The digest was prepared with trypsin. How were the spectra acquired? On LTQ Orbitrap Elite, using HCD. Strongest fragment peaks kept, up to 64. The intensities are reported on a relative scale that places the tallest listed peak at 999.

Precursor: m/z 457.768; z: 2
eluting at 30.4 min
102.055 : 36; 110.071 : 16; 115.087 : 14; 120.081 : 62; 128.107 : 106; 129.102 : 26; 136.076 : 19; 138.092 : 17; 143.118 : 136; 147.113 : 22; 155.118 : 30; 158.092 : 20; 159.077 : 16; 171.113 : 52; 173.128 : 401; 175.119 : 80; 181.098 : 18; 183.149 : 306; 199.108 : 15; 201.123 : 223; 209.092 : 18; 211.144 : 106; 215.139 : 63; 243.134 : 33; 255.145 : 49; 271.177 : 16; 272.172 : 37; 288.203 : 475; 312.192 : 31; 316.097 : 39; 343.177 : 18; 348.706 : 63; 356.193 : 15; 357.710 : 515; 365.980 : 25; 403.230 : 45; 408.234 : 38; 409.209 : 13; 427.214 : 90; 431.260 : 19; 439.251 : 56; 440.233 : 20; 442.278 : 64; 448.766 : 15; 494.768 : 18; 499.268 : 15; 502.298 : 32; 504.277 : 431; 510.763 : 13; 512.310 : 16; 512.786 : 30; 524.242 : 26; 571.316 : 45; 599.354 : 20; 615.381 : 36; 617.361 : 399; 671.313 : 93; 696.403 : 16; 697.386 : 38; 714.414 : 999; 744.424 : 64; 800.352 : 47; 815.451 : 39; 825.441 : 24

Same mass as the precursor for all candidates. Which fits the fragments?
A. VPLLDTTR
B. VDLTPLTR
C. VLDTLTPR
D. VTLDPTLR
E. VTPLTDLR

E, sequence VTPLTDLR. b and y ions with a match: 3 for A, 3 for B, 4 for C, 7 for D and 10 for E.

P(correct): 99%
Assignments: 158.092: y1-NH3, 171.113: int TP-CO, 173.128: a2, 175.119: y1, 181.098: int TP-H2O, 183.149: int PL-CO, 199.108: int TP, 201.123: b2, 211.144: int PL, 215.139: int LT, 271.177: y2-NH3, 288.203: y2, 312.192: int TPL, 348.706: y6-H2O++, 357.710: y6++, 403.230: y3, 408.234: y7++, 448.766: p-H2O++, 504.277: y4, 512.310: b5, 599.354: y5-H2O, 617.361: y5, 696.403: y6-H2O, 697.386: y6-NH3, 714.414: y6